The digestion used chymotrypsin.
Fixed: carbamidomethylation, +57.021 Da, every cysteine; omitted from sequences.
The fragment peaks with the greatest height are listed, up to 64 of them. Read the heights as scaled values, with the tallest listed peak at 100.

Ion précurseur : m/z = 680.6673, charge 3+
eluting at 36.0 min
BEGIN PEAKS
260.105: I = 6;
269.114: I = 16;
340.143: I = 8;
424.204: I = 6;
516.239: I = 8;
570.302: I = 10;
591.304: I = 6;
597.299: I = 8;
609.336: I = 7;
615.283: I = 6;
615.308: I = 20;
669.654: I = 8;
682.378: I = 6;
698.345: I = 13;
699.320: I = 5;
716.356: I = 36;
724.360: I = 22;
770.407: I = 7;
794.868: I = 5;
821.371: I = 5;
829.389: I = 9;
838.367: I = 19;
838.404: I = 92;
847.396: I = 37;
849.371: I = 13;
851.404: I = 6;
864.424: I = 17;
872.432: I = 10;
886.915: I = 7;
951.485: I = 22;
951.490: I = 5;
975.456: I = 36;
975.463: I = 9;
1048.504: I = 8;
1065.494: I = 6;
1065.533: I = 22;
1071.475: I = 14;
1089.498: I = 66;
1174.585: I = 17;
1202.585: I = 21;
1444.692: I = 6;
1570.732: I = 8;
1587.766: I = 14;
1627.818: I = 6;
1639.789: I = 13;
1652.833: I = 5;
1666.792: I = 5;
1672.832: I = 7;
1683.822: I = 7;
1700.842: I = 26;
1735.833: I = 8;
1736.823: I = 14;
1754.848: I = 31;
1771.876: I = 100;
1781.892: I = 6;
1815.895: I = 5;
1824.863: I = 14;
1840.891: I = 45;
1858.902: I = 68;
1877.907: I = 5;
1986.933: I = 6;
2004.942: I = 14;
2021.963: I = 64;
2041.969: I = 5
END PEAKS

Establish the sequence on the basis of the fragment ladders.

In neutral form, the 3+ precursor at m/z 680.6673 has a mass of 2038.980 Da.

We read the y series from the C-terminus, starting from water plus a proton (19.018):
y2 269.114: +250.096 = a gap, perhaps S + Y
y ion 609.336: +340.222 = a stretch that the mass alone does not identify
y ion 724.360: +115.024 = D
y ion 838.404: +114.044 = N
y ion 951.490: +113.086 = L/I
y ion 1065.533: +114.043 = N
y ion 1652.833: +587.300 = a stretch that the mass alone does not identify
y ion 1781.892: +129.059 = E
Between the last y ion and the whole peptide (MH+): 258.10 = possibly E + E

The b series is read from the N-terminus and starts from a proton (1.007):
b ion 516.239: +515.232 = a stretch that the mass alone does not identify
b ion 615.308: +99.069 = V
b ion 716.356: +101.048 = T
b ion 847.396: +131.040 = M
b ion 975.456: +128.060 = Q
b ion 1089.498: +114.042 = N
b ion 1202.585: +113.087 = L/I
b ion 1587.766: +385.181 = a stretch that the mass alone does not identify
b ion 1700.842: +113.076 = L/I
b ion 1771.876: +71.034 = A
b ion 1858.902: +87.026 = S
Going from the last b ion to the whole peptide (MH+ minus water): 163.07 = Y

b 516.239 plus y 1652.833 differs from the neutral mass plus two protons by 128.08 = K
b 1587.766 plus y 609.336 differs from the neutral mass plus two protons by 156.11 = R

Sequence with mass gaps: <258.10>EKVTMQNLNDRLASY. I and L are not distinguished.

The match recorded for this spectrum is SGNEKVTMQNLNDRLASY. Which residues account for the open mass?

Gap 258.10 -> SGN (258.096)
The peptide's calculated mass is 2038.974 Da.

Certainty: near certain
Marked peaks: 260.105 (internal-MQ), 269.114 (y2), 424.204 (b8++), 516.239 (b5), 597.299 (y10++), 609.336 (y5), 615.308 (b6), 698.345 (b7-H2O), 716.356 (b7), 724.360 (y6), 821.371 (y7-NH3), 829.389 (b8-H2O), 838.404 (y7), 847.396 (b8), 951.490 (y8), 975.456 (b9), 1048.504 (y9-NH3), 1065.533 (y9), 1071.475 (b10-H2O), 1089.498 (b10), 1174.585 (a11), 1202.585 (b11), 1570.732 (b14-NH3), 1587.766 (b14), 1652.833 (y14), 1683.822 (b15-NH3), 1700.842 (b15), 1754.848 (b16-NH3), 1771.876 (b16), 1781.892 (y15), 1840.891 (b17-H2O), 1858.902 (b17), 1877.907 (y16-H2O)